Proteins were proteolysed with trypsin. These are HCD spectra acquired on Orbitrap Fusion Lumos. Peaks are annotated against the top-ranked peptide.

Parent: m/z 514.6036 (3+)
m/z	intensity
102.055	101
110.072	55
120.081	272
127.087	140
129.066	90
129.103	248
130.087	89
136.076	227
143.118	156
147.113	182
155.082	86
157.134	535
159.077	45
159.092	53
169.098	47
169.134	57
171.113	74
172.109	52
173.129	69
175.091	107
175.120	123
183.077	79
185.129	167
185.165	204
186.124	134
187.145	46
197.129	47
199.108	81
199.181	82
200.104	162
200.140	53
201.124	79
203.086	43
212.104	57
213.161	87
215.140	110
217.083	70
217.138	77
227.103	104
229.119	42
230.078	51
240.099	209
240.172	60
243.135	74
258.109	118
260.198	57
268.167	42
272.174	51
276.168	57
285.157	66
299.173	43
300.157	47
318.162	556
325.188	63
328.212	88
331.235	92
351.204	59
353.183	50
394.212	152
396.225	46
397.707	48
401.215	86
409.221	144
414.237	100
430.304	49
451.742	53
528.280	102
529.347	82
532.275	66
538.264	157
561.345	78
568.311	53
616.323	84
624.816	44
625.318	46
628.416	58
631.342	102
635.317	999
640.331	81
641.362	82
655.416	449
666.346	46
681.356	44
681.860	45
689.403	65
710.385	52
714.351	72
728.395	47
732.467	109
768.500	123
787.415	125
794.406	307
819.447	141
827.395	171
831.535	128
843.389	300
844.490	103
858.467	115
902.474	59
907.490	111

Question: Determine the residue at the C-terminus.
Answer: It is arginine (R).

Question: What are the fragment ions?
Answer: 102.055 imm E, 120.081 imm F, 169.098 b2-NH3, 175.120 y1, 186.124 b2, 199.108 b4-NH3²⁺, 268.167 internal PGI, 318.162 y5²⁺, 394.212 y7-H2O²⁺, 396.225 b4-H2O, 397.707 b8²⁺, 409.221 y3, 414.237 b4, 451.742 y8²⁺, 538.264 y4, 635.317 y5, 640.331 b6, 787.415 y7-H2O, 794.406 b8, 902.474 y8, 907.490 b9

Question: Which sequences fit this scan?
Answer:
- GKDIPEPGIPESFR (99%)

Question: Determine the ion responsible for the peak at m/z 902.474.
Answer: At m/z 902.474 the ion is y8, which denotes the last 8 residues (PGIPESFR), charge 1+.